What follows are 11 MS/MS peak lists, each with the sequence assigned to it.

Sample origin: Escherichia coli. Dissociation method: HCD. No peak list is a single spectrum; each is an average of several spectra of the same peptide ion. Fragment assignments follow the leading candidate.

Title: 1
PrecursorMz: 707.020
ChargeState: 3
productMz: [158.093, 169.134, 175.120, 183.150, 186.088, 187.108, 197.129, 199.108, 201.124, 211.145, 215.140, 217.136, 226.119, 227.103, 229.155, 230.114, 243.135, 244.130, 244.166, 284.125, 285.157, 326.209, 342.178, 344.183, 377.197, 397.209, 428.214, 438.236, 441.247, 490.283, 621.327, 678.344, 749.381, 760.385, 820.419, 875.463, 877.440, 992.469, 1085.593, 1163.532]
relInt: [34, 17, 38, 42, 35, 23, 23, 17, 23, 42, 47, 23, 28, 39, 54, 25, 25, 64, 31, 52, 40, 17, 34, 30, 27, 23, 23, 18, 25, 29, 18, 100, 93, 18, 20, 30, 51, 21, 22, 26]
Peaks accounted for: 175.120 -> y1, 377.197 -> y3, 490.283 -> y4, 621.327 -> y5, 678.344 -> y6, 749.381 -> y7, 820.419 -> y8, 877.440 -> y9, 992.469 -> y10, 1163.532 -> y12, 186.088 -> b2, 285.157 -> b3, 342.178 -> b4, 441.247 -> b5, 158.093 -> a2, 197.129 -> int(LT-H2O), 215.140 -> int(LT)
Peptide: NAVGVILTGMGNDGAAGMLAMR, probability 99%

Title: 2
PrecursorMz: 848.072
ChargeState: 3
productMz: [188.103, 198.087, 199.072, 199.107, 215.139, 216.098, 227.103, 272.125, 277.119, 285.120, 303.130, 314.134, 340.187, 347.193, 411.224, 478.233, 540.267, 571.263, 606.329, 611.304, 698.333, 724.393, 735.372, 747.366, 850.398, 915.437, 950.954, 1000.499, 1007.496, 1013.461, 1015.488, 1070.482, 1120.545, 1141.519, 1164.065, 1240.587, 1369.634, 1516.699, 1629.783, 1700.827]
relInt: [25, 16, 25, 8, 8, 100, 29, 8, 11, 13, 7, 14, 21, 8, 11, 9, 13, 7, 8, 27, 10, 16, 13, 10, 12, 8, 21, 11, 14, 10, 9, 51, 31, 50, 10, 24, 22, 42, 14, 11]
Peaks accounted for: 347.193 -> y3, 478.233 -> y4, 606.329 -> y5, 735.372 -> y6, 850.398 -> y7, 1013.461 -> y8, 1070.482 -> y9, 1141.519 -> y10, 571.263 -> y10++, 1240.587 -> y11, 1369.634 -> y12, 1516.699 -> y13, 1629.783 -> y14, 1700.827 -> y15, 915.437 -> y16++, 950.954 -> y17++, 1007.496 -> y18++, 1120.545 -> y20++, 747.366 -> y20+++, 1164.065 -> y21++, 216.098 -> b2, 303.130 -> b3, 198.087 -> b2-H2O, 199.072 -> b2-NH3, 285.120 -> b3-H2O, 188.103 -> a2, 199.107 -> int(PE-CO), 227.103 -> int(PE), 272.125 -> int(AEA), 277.119 -> int(FE), 314.134 -> int(SPE), 340.187 -> int(PEI), 411.224 -> int(PEIA), 540.267 -> int(PEIAE), 611.304 -> int(PEIAEA)
Peptide: NTSPEIAEAIFEVAGYDEKMAEK, probability 99%

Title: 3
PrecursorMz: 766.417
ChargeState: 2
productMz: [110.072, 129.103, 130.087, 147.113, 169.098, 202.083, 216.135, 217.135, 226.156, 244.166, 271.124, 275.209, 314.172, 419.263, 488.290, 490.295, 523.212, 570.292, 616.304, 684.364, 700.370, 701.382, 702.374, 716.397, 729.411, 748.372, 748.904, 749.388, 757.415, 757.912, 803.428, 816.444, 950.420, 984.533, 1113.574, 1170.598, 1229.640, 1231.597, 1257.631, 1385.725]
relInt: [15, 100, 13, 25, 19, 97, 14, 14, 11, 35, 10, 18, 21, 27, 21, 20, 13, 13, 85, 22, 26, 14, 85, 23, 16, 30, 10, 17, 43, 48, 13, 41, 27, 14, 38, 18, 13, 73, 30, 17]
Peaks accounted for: 147.113 -> y1, 275.209 -> y2, 419.263 -> y4, 716.397 -> y7, 803.428 -> y8, 729.411 -> b6, 816.444 -> b7, 984.533 -> b9, 1113.574 -> b10, 1170.598 -> b11, 1257.631 -> b12, 1385.725 -> b13, 129.103 -> y1-H2O, 130.087 -> y1-NH3, 271.124 -> b2-NH3, 684.364 -> b13-H2O++, 1229.640 -> a12, 757.415 -> parent-H2O++, 757.912 -> parent-NH3++, 169.098 -> int(PA), 216.135 -> int(SK), 570.292 -> int(PAEGSK)
Peptide: MRLNTLSPAEGSKK, probability 99%

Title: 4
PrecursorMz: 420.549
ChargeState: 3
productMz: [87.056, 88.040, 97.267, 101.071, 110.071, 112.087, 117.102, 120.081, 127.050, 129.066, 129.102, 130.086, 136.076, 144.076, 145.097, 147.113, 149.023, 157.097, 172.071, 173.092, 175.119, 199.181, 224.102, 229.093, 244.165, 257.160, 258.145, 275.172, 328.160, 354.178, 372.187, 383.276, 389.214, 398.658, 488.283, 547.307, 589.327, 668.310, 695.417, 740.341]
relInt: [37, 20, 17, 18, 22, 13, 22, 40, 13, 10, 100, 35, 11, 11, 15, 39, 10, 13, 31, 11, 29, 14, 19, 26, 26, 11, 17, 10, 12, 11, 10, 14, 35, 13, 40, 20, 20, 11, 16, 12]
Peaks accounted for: 147.113 -> y1, 275.172 -> y2, 389.214 -> y3, 488.283 -> y4, 589.327 -> y5, 172.071 -> b2, 229.093 -> b3, 328.160 -> b4, 129.102 -> y1-H2O, 130.086 -> y1-NH3, 257.160 -> y2-H2O, 258.145 -> y2-NH3, 372.187 -> y3-NH3, 87.056 -> a1, 144.076 -> a2, 101.071 -> imm Q
Peptide: NGGVAGNTTVNQK, probability 99%

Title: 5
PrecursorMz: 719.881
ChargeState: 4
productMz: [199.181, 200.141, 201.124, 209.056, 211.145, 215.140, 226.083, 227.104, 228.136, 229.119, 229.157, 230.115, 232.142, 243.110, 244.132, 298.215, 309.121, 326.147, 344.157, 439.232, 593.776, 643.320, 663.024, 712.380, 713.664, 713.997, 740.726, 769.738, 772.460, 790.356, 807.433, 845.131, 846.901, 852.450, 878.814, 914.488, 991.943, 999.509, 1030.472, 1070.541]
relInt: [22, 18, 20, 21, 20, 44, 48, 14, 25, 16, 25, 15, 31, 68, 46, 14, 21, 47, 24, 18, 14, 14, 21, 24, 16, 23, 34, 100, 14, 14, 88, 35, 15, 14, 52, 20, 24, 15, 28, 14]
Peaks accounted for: 232.142 -> y2, 772.460 -> y7, 914.488 -> y16++, 740.726 -> y20+++, 769.738 -> y21+++, 807.433 -> y22+++, 845.131 -> y23+++, 878.814 -> y24+++, 243.110 -> b2, 344.157 -> b3, 226.083 -> b2-NH3, 326.147 -> b3-H2O, 439.232 -> b4-H2O, 201.124 -> int(LS), 215.140 -> int(TL), 229.119 -> int(VE), 230.115 -> int(QT)
Peptide: NQTLLSSFGTPFERVENALAALREGR, probability 90%

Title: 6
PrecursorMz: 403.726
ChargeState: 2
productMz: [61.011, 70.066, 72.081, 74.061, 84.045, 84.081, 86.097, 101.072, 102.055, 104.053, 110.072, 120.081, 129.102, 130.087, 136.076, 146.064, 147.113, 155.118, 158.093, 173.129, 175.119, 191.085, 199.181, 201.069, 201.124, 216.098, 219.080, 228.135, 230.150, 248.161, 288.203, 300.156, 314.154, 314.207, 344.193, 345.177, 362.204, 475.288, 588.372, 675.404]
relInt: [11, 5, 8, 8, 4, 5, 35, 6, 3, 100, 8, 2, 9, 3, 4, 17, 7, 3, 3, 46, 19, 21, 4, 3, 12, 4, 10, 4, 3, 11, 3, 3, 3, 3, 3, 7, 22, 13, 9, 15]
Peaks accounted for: 147.113 -> y1, 248.161 -> y2, 362.204 -> y3, 475.288 -> y4, 588.372 -> y5, 675.404 -> y6, 219.080 -> b2, 129.102 -> y1-H2O, 130.087 -> y1-NH3, 230.150 -> y2-H2O, 344.193 -> y3-H2O, 345.177 -> y3-NH3, 201.069 -> b2-H2O, 314.154 -> b3-H2O, 191.085 -> a2, 173.129 -> int(SL-CO), 201.124 -> int(SL), 216.098 -> int(NT), 228.135 -> int(IN), 314.207 -> int(SLI), 74.061 -> imm T, 84.081 -> imm K-NH3, 86.097 -> imm L/I, 104.053 -> imm M
Peptide: MSLINTK, probability 99%

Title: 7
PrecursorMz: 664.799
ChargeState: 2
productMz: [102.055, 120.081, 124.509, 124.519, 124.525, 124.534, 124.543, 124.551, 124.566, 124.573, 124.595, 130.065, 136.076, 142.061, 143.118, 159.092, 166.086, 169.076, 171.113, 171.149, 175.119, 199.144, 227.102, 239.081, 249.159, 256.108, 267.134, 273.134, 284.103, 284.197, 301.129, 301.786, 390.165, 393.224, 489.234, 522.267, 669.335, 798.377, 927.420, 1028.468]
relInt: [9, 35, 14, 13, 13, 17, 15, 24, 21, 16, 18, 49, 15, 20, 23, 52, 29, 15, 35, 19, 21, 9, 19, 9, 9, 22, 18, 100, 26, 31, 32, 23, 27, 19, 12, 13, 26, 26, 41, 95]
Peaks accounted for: 175.119 -> y1, 393.224 -> y3, 522.267 -> y4, 669.335 -> y5, 798.377 -> y6, 927.420 -> y7, 1028.468 -> y8, 301.129 -> b2, 284.103 -> b2-NH3, 273.134 -> a2, 102.055 -> imm E, 120.081 -> imm F, 159.092 -> imm W
Peptide: NWTEEFEAFR, probability 99%

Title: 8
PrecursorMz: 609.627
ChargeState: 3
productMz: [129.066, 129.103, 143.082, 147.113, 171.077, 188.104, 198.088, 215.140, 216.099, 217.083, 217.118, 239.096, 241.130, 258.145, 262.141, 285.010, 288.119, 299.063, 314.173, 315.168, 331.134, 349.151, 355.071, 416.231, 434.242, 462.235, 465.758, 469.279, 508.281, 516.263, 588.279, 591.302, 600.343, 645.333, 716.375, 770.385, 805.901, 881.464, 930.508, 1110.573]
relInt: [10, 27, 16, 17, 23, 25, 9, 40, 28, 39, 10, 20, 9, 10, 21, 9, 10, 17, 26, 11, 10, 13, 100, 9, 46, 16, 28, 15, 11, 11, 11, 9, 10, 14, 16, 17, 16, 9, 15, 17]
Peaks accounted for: 147.113 -> y1, 262.141 -> y2, 508.281 -> y4, 645.333 -> y5, 881.464 -> y7, 1110.573 -> y9, 770.385 -> y13++, 805.901 -> y14++, 217.083 -> b2, 288.119 -> b3, 129.103 -> y1-H2O
Peptide: N(+0.98)TASDQVTQHVHFVDK, probability 99%

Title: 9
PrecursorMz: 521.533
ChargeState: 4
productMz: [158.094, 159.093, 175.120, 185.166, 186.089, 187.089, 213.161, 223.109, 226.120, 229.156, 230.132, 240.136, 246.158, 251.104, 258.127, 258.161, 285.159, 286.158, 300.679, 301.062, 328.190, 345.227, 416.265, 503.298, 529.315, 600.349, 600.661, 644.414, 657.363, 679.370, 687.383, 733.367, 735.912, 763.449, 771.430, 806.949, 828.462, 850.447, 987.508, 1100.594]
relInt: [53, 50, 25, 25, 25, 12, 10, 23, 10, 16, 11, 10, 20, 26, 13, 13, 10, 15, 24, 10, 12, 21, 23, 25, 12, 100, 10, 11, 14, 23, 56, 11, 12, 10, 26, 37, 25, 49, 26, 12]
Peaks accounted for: 175.120 -> y1, 246.158 -> y2, 345.227 -> y3, 416.265 -> y4, 503.298 -> y5, 600.349 -> y6, 300.679 -> y6++, 687.383 -> y7, 850.447 -> y8, 987.508 -> y9, 1100.594 -> y10, 679.370 -> y12++, 735.912 -> y13++, 771.430 -> y14++, 806.949 -> y15++, 186.089 -> b2, 285.159 -> b3, 158.094 -> a2, 223.109 -> int(YS-CO), 230.132 -> int(WA-CO), 251.104 -> int(YS), 258.127 -> int(WA), 258.161 -> int(VW-CO), 286.158 -> int(VW), 159.093 -> imm W
Peptide: NAVWAAIKELHYSPSAVAR, probability 99%

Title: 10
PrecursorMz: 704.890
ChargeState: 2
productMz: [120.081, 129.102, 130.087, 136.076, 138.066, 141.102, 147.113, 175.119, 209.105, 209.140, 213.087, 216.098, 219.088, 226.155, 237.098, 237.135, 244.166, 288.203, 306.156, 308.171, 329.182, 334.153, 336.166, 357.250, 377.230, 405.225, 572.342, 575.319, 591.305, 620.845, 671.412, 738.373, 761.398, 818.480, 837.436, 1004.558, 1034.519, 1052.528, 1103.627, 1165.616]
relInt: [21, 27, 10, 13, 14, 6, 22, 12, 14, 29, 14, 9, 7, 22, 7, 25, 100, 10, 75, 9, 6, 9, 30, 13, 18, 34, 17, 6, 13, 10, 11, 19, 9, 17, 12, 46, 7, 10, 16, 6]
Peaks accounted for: 147.113 -> y1, 244.166 -> y2, 357.250 -> y3, 572.342 -> y5, 671.412 -> y6, 818.480 -> y7, 1004.558 -> y8, 1103.627 -> y9, 620.845 -> y10++, 306.156 -> b3, 405.225 -> b4, 591.305 -> b5, 738.373 -> b6, 837.436 -> b7, 1052.528 -> b9, 1165.616 -> b10, 129.102 -> y1-H2O, 130.087 -> y1-NH3, 226.155 -> y2-H2O, 1034.519 -> b9-H2O, 141.102 -> a2, 377.230 -> a4, 209.105 -> int(AH), 209.140 -> int(HV-CO), 216.098 -> int(SQ), 237.135 -> int(HV), 308.171 -> int(AHV), 329.182 -> int(SQL), 334.153 -> int(WF), 120.081 -> imm F
Peptide: PAHVWFVSQLPK, probability 99%

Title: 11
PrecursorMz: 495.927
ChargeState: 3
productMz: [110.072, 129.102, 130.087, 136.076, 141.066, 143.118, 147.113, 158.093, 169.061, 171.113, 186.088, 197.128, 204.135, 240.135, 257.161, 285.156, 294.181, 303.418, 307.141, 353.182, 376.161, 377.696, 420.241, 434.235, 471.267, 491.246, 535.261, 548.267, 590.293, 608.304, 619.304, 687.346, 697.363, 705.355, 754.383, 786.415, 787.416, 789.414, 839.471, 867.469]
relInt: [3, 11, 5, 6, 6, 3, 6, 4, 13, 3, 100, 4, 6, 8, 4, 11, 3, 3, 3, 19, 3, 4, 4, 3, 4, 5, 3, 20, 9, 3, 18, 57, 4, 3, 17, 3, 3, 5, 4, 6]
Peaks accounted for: 147.113 -> y1, 204.135 -> y2, 491.246 -> y5, 548.267 -> y6, 619.304 -> y7, 789.414 -> y9, 471.267 -> b4, 697.363 -> b6, 754.383 -> b7, 377.696 -> b7++, 867.469 -> b8, 129.102 -> y1-H2O, 130.087 -> y1-NH3, 839.471 -> a8, 186.088 -> int(AGG)
Peptide: NSRIPEGLAGGTEGK, probability 99%